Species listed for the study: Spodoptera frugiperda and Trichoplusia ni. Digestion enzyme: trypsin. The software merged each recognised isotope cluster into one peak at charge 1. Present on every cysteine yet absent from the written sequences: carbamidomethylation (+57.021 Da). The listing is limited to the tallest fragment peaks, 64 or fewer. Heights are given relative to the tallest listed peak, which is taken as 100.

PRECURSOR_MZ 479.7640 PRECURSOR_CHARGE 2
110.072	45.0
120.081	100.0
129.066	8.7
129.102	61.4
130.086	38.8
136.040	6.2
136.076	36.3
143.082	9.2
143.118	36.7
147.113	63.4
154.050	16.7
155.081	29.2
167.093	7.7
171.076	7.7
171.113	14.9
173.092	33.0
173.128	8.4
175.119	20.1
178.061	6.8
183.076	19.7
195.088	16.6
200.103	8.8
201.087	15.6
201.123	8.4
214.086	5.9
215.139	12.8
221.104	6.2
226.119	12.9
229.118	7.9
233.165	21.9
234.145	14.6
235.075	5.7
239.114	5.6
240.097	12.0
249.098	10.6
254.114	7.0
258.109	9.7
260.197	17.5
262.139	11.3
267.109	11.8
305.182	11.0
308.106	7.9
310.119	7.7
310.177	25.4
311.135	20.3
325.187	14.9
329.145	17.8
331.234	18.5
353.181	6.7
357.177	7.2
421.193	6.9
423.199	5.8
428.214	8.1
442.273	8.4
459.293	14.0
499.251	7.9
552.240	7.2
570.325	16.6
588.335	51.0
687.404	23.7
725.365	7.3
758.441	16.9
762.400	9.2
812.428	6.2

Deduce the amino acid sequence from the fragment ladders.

The precursor ion (m/z 479.7640, charge 2+) has a neutral mass of 957.513 Da.

y ladder as read from the C-terminus, with water plus a proton (19.018) as the base:
y1 147.113: +128.095 = K
y2 260.197: +113.084 = L/I
y3 331.234: +71.037 = A
y4 459.293: +128.059 = Q
y5 588.335: +129.042 = E
y6 687.404: +99.069 = V
y7 758.441: +71.037 = A
Last y -> MH+ (whole peptide): 200.08 = a gap, perhaps A + E

Combined: <gap 200.08>AVEQALK. These steps give only the mass of each gap. L = Leu or Ile.

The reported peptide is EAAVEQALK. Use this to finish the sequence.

200.08 = EA (calculated 200.080)
Whole peptide: calculated 957.513 Da, measured 957.513.

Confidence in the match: 99%
Explained peaks: y1 = 147.113 | y1-18 = 129.102 | y5 = 588.335 | y1-17 = 130.086 | a2 = 173.092 | y6 = 687.404 | int. EQA-18 = 311.135 | b2-18 = 183.076 | y3 = 331.234 | int. EQA = 329.145 | y2 = 260.197 | y7 = 758.441 | y5-18 = 570.325 | b2 = 201.087 | y4 = 459.293 | int. AVEQ = 428.214 | int. VEQ = 357.177 | b3-18 = 254.114 | b4-18 = 353.181